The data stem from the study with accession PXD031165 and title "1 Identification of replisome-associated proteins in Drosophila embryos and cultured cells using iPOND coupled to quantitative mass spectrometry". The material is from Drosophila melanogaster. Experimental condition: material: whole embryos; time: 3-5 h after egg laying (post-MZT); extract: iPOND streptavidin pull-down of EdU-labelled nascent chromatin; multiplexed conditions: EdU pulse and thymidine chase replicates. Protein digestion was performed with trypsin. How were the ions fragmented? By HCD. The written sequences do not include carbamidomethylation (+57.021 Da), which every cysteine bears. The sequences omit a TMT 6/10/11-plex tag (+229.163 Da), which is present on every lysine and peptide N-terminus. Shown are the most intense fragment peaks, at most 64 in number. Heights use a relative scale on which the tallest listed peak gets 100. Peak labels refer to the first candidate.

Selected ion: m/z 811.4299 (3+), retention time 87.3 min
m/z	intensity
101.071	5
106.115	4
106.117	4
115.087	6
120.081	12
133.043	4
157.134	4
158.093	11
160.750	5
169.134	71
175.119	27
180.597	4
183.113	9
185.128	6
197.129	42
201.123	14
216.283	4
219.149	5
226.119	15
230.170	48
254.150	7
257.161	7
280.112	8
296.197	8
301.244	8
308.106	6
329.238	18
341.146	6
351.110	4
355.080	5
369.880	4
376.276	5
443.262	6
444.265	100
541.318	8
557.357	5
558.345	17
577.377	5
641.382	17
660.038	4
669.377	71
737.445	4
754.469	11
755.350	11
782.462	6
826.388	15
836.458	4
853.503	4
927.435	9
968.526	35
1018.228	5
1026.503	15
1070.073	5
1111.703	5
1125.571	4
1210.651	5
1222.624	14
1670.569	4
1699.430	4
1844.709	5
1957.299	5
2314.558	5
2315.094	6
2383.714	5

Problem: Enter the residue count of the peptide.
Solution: 20 residues long.

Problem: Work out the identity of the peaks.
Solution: 175.119 [y1+ +R] | 755.350 [y6+] | 826.388 [y7+ +A] | 927.435 [y8+ +T] | 1026.503 [y9+ +V] | 1125.571 [y10+ +V] | 1222.624 [y11+ +P] | 329.238 [b1+ +V] | 444.265 [b2+ +D] | 541.318 [b3+ +P] | 669.377 [b4+ +Q] | 782.462 [b5+ +L] | 853.503 [b6+ +A] | 968.526 [b7+ +D] | 1210.651 [b9+ +LE] | 158.093 [y1-NH3+] | 257.161 [y2-NH3+] | 301.244 [a1+] | 641.382 [a4+] | 754.469 [a5+] | 157.134 [internal LA-CO] | 169.134 [internal PV-CO] | 183.113 [internal VT-H2O] | 185.128 [internal LA] | 197.129 [internal PV] | 201.123 [internal VT] | 226.119 [internal PQ] | 280.112 [internal CF-CO] | 296.197 [internal PVV] | 308.106 [internal CF] | 341.146 [internal DPQ] | 101.071 [Imm-Q] | 120.081 [Imm-F] | 133.043 [Imm-C(cam)] | 230.170 [intact tag]

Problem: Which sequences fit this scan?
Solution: VDPQLADLEPVVTASSCFVR
Certainty: 99%

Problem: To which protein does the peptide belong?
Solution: Protein downstream neighbor of son homolog (hd, Q9VNA8), residues 79 to 98.

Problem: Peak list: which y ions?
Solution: y1, y6, y7, y8, y9, y10 and y11.